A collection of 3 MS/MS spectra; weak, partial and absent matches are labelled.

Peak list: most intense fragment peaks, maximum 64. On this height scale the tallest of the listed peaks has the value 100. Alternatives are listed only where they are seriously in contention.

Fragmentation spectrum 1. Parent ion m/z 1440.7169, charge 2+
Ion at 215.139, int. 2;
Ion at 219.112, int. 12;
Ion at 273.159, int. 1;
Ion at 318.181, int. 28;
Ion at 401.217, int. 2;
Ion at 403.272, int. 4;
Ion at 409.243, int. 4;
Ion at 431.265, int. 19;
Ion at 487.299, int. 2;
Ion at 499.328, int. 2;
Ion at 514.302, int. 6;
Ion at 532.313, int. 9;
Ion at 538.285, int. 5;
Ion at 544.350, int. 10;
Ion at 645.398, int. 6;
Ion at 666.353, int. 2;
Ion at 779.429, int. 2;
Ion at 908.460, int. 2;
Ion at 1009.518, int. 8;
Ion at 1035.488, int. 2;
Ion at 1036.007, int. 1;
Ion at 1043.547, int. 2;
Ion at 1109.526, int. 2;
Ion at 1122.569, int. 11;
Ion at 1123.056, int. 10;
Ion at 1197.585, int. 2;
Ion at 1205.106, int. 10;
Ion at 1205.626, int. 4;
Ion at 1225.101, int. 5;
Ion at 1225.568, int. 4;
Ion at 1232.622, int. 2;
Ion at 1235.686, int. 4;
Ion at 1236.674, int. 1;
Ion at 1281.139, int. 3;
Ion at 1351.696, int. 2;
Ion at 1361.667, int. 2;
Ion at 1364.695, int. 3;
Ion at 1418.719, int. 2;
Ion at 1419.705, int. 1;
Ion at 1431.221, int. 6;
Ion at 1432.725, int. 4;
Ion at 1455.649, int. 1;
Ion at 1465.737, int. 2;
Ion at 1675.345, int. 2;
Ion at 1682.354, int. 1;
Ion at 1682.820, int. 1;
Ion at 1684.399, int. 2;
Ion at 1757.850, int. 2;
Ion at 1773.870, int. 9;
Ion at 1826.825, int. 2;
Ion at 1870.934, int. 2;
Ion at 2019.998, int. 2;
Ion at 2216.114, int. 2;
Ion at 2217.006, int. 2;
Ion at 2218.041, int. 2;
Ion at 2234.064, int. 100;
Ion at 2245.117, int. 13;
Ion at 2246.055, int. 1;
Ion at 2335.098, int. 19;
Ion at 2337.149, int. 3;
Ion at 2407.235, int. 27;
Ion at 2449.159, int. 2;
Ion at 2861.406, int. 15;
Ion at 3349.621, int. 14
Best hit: AFVILTPSFEGNHDDLITELQEYVK with an M+2 precursor, fairly high, 85%
Modifications: none
From protein: medium-chain acyl-CoA ligase (NEMVEDRAFT_v1g148411, A7T6Z5)
Annotation:
Ion at 215.139, int. 2 <int(LT)>;
Ion at 219.112, int. 12 <b2>;
Ion at 273.159, int. 1 <n/a>;
Ion at 318.181, int. 28 <b3>;
Ion at 401.217, int. 2 <n/a>;
Ion at 403.272, int. 4 <a4>;
Ion at 409.243, int. 4 <y3>;
Ion at 431.265, int. 19 <b4>;
Ion at 487.299, int. 2 <n/a>;
Ion at 499.328, int. 2 <n/a>;
Ion at 514.302, int. 6 <n/a>;
Ion at 532.313, int. 9 <n/a>;
Ion at 538.285, int. 5 <y4>;
Ion at 544.350, int. 10 <b5>;
Ion at 645.398, int. 6 <b6>;
Ion at 666.353, int. 2 <y5>;
Ion at 779.429, int. 2 <y6>;
Ion at 908.460, int. 2 <y7>;
Ion at 1009.518, int. 8 <y8>;
Ion at 1035.488, int. 2 <n/a>;
Ion at 1036.007, int. 1 <n/a>;
Ion at 1043.547, int. 2 <n/a>;
Ion at 1109.526, int. 2 <n/a>;
Ion at 1122.569, int. 11 <n/a>;
Ion at 1123.056, int. 10 <n/a>;
Ion at 1197.585, int. 2 <n/a>;
Ion at 1205.106, int. 10 <n/a>;
Ion at 1205.626, int. 4 <n/a>;
Ion at 1225.101, int. 5 <n/a>;
Ion at 1225.568, int. 4 <n/a>;
Ion at 1232.622, int. 2 <n/a>;
Ion at 1235.686, int. 4 <y10>;
Ion at 1236.674, int. 1 <n/a>;
Ion at 1281.139, int. 3 <y22^2>;
Ion at 1351.696, int. 2 <n/a>;
Ion at 1361.667, int. 2 <n/a>;
Ion at 1364.695, int. 3 <n/a>;
Ion at 1418.719, int. 2 <n/a>;
Ion at 1419.705, int. 1 <n/a>;
Ion at 1431.221, int. 6 <precursor-17^2>;
Ion at 1432.725, int. 4 <n/a>;
Ion at 1455.649, int. 1 <n/a>;
Ion at 1465.737, int. 2 <y12>;
Ion at 1675.345, int. 2 <n/a>;
Ion at 1682.354, int. 1 <n/a>;
Ion at 1682.820, int. 1 <n/a>;
Ion at 1684.399, int. 2 <n/a>;
Ion at 1757.850, int. 2 <n/a>;
Ion at 1773.870, int. 9 <y15>;
Ion at 1826.825, int. 2 <n/a>;
Ion at 1870.934, int. 2 <n/a>;
Ion at 2019.998, int. 2 <n/a>;
Ion at 2216.114, int. 2 <n/a>;
Ion at 2217.006, int. 2 <y19-17>;
Ion at 2218.041, int. 2 <n/a>;
Ion at 2234.064, int. 100 <y19>;
Ion at 2245.117, int. 13 <n/a>;
Ion at 2246.055, int. 1 <n/a>;
Ion at 2335.098, int. 19 <y20>;
Ion at 2337.149, int. 3 <n/a>;
Ion at 2407.235, int. 27 <n/a>;
Ion at 2449.159, int. 2 <n/a>;
Ion at 2861.406, int. 15 <n/a>;
Ion at 3349.621, int. 14 <n/a>

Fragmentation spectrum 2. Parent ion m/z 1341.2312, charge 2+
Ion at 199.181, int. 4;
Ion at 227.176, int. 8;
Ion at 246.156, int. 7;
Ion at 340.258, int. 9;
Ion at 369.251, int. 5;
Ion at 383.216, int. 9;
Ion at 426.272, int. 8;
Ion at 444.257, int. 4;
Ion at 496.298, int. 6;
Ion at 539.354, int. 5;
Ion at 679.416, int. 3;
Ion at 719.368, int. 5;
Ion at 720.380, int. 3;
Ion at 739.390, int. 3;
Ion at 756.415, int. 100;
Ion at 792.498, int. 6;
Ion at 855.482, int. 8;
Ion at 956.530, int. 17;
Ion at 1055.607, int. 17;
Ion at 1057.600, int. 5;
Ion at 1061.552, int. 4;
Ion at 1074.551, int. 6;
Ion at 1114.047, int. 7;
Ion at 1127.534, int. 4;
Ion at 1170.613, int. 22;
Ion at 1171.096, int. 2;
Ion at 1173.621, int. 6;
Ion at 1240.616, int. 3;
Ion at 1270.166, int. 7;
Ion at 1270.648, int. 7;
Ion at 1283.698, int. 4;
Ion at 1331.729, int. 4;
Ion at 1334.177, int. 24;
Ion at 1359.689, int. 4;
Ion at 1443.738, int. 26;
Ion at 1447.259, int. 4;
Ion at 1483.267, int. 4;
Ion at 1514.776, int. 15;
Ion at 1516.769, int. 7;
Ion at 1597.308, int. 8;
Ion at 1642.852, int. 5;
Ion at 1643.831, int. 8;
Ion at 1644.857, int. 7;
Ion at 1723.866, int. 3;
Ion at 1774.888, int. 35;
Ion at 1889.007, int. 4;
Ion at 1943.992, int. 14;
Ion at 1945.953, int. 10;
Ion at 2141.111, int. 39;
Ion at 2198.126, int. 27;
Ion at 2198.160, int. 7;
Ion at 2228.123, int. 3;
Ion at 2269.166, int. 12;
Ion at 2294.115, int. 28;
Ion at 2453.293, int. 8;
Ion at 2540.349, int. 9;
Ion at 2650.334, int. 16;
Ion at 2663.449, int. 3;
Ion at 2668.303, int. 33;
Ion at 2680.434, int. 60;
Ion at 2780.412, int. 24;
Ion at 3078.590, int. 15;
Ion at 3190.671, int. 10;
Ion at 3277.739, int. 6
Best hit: LILAAGPVGLMQ[Deamidated]AC[Carbamidomethyl]LDVTVPYLHAR with an M+2 precursor, medium, 80%; else LILAAGPVGLMQAC[Carbamidomethyl]LDVTVPYLHAR with an M+3 precursor, very low, 10%
A deamidated peptide is hard to tell from a heavier isotope of the unmodified one.
From protein: Isovaleryl-CoA dehydrogenase, mitochondrial (NEMVEDRAFT_v1g194219, A7SWC2)
Annotation for the first candidate:
Ion at 199.181, int. 4 <a2>;
Ion at 227.176, int. 8 <b2>;
Ion at 246.156, int. 7 <y2>;
Ion at 340.258, int. 9 <b3>;
Ion at 369.251, int. 5 <int(ILAA)>;
Ion at 383.216, int. 9 <y3>;
Ion at 426.272, int. 8 <n/a>;
Ion at 444.257, int. 4 <n/a>;
Ion at 496.298, int. 6 <y4>;
Ion at 539.354, int. 5 <b6>;
Ion at 679.416, int. 3 <n/a>;
Ion at 719.368, int. 5 <n/a>;
Ion at 720.380, int. 3 <n/a>;
Ion at 739.390, int. 3 <y6-17>;
Ion at 756.415, int. 100 <y6>;
Ion at 792.498, int. 6 <b9>;
Ion at 855.482, int. 8 <y7>;
Ion at 956.530, int. 17 <y8>;
Ion at 1055.607, int. 17 <y9>;
Ion at 1057.600, int. 5 <n/a>;
Ion at 1061.552, int. 4 <n/a>;
Ion at 1074.551, int. 6 <n/a>;
Ion at 1114.047, int. 7 <n/a>;
Ion at 1127.534, int. 4 <n/a>;
Ion at 1170.613, int. 22 <y10>;
Ion at 1171.096, int. 2 <n/a>;
Ion at 1173.621, int. 6 <n/a>;
Ion at 1240.616, int. 3 <n/a>;
Ion at 1270.166, int. 7 <n/a>;
Ion at 1270.648, int. 7 <n/a>;
Ion at 1283.698, int. 4 <y11>;
Ion at 1331.729, int. 4 <precursor-17^2>;
Ion at 1334.177, int. 24 <n/a>;
Ion at 1359.689, int. 4 <n/a>;
Ion at 1443.738, int. 26 <y12>;
Ion at 1447.259, int. 4 <n/a>;
Ion at 1483.267, int. 4 <n/a>;
Ion at 1514.776, int. 15 <y13>;
Ion at 1516.769, int. 7 <n/a>;
Ion at 1597.308, int. 8 <n/a>;
Ion at 1642.852, int. 5 <n/a>;
Ion at 1643.831, int. 8 <y14>;
Ion at 1644.857, int. 7 <n/a>;
Ion at 1723.866, int. 3 <n/a>;
Ion at 1774.888, int. 35 <y15>;
Ion at 1889.007, int. 4 <n/a>;
Ion at 1943.992, int. 14 <n/a>;
Ion at 1945.953, int. 10 <n/a>;
Ion at 2141.111, int. 39 <y19>;
Ion at 2198.126, int. 27 <y20>;
Ion at 2198.160, int. 7 <n/a>;
Ion at 2228.123, int. 3 <n/a>;
Ion at 2269.166, int. 12 <y21>;
Ion at 2294.115, int. 28 <n/a>;
Ion at 2453.293, int. 8 <y23>;
Ion at 2540.349, int. 9 <n/a>;
Ion at 2650.334, int. 16 <n/a>;
Ion at 2663.449, int. 3 <n/a>;
Ion at 2668.303, int. 33 <n/a>;
Ion at 2680.434, int. 60 <n/a>;
Ion at 2780.412, int. 24 <n/a>;
Ion at 3078.590, int. 15 <n/a>;
Ion at 3190.671, int. 10 <n/a>;
Ion at 3277.739, int. 6 <n/a>

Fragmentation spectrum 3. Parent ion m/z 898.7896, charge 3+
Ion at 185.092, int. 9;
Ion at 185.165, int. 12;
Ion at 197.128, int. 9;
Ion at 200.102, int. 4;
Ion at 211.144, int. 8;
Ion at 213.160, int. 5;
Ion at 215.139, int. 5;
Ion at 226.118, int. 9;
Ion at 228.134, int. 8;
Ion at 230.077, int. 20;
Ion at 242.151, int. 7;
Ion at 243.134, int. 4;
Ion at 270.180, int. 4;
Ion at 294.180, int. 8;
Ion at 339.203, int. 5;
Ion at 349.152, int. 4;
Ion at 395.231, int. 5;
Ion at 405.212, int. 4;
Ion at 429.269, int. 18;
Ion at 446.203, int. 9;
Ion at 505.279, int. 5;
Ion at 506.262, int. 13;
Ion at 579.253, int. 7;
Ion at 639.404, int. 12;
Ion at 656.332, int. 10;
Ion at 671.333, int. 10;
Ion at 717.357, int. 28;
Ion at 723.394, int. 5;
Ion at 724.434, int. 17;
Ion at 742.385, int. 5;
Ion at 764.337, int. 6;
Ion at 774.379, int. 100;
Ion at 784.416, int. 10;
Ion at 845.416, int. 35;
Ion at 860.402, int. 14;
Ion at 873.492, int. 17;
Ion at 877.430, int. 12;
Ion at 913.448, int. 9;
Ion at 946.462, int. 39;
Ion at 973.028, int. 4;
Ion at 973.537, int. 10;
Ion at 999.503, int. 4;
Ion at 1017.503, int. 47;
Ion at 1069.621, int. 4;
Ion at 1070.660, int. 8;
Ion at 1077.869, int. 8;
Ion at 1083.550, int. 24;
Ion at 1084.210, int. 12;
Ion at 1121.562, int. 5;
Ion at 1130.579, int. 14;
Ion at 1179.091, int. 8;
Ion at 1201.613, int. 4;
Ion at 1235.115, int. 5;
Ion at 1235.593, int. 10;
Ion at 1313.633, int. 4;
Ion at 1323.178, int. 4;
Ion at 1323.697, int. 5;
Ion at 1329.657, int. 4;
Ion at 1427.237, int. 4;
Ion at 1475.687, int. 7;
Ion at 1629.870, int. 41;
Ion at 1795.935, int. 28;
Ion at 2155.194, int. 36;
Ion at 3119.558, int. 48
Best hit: FSNM[Oxidation]VNAIGAETIQAIATAGPDMQVK with an M+1 precursor, medium, 80%; else FSNM[Oxidation]VN[Deamidated]AIGAETIQAIATAGPDMQVK, very low, 5%
A deamidated peptide is hard to tell from a heavier isotope of the unmodified one.
Annotation for the first candidate:
Ion at 185.092, int. 9 <n/a>;
Ion at 185.165, int. 12 <n/a>;
Ion at 197.128, int. 9 <n/a>;
Ion at 200.102, int. 4 <n/a>;
Ion at 211.144, int. 8 <n/a>;
Ion at 213.160, int. 5 <n/a>;
Ion at 215.139, int. 5 <n/a>;
Ion at 226.118, int. 9 <int(AGP)>;
Ion at 228.134, int. 8 <n/a>;
Ion at 230.077, int. 20 <n/a>;
Ion at 242.151, int. 7 <int(AIG)>;
Ion at 243.134, int. 4 <n/a>;
Ion at 270.180, int. 4 <n/a>;
Ion at 294.180, int. 8 <n/a>;
Ion at 339.203, int. 5 <n/a>;
Ion at 349.152, int. 4 <b3>;
Ion at 395.231, int. 5 <n/a>;
Ion at 405.212, int. 4 <n/a>;
Ion at 429.269, int. 18 <n/a>;
Ion at 446.203, int. 9 <n/a>;
Ion at 505.279, int. 5 <y4>;
Ion at 506.262, int. 13 <n/a>;
Ion at 579.253, int. 7 <n/a>;
Ion at 639.404, int. 12 <n/a>;
Ion at 656.332, int. 10 <y13-18^2>;
Ion at 671.333, int. 10 <n/a>;
Ion at 717.357, int. 28 <y6>;
Ion at 723.394, int. 5 <n/a>;
Ion at 724.434, int. 17 <n/a>;
Ion at 742.385, int. 5 <n/a>;
Ion at 764.337, int. 6 <n/a>;
Ion at 774.379, int. 100 <y7>;
Ion at 784.416, int. 10 <n/a>;
Ion at 845.416, int. 35 <y8>;
Ion at 860.402, int. 14 <n/a>;
Ion at 873.492, int. 17 <n/a>;
Ion at 877.430, int. 12 <n/a>;
Ion at 913.448, int. 9 <n/a>;
Ion at 946.462, int. 39 <y9>;
Ion at 973.028, int. 4 <n/a>;
Ion at 973.537, int. 10 <n/a>;
Ion at 999.503, int. 4 <y10-18>;
Ion at 1017.503, int. 47 <y10>;
Ion at 1069.621, int. 4 <n/a>;
Ion at 1070.660, int. 8 <n/a>;
Ion at 1077.869, int. 8 <n/a>;
Ion at 1083.550, int. 24 <n/a>;
Ion at 1084.210, int. 12 <n/a>;
Ion at 1121.562, int. 5 <n/a>;
Ion at 1130.579, int. 14 <y11>;
Ion at 1179.091, int. 8 <n/a>;
Ion at 1201.613, int. 4 <y12>;
Ion at 1235.115, int. 5 <n/a>;
Ion at 1235.593, int. 10 <n/a>;
Ion at 1313.633, int. 4 <n/a>;
Ion at 1323.178, int. 4 <n/a>;
Ion at 1323.697, int. 5 <n/a>;
Ion at 1329.657, int. 4 <y13>;
Ion at 1427.237, int. 4 <n/a>;
Ion at 1475.687, int. 7 <b14-17>;
Ion at 1629.870, int. 41 <n/a>;
Ion at 1795.935, int. 28 <n/a>;
Ion at 2155.194, int. 36 <n/a>;
Ion at 3119.558, int. 48 <n/a>

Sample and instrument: This sample is of Nematostella vectensis origin. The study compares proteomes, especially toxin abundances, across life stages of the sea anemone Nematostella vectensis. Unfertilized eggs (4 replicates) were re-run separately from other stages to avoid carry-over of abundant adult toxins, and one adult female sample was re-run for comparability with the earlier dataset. Digestion of the proteins employed trypsin. The spectra were recorded on Q Exactive. Fragment m/z values are singly charged equivalents where a charge could be assigned, and as recorded otherwise.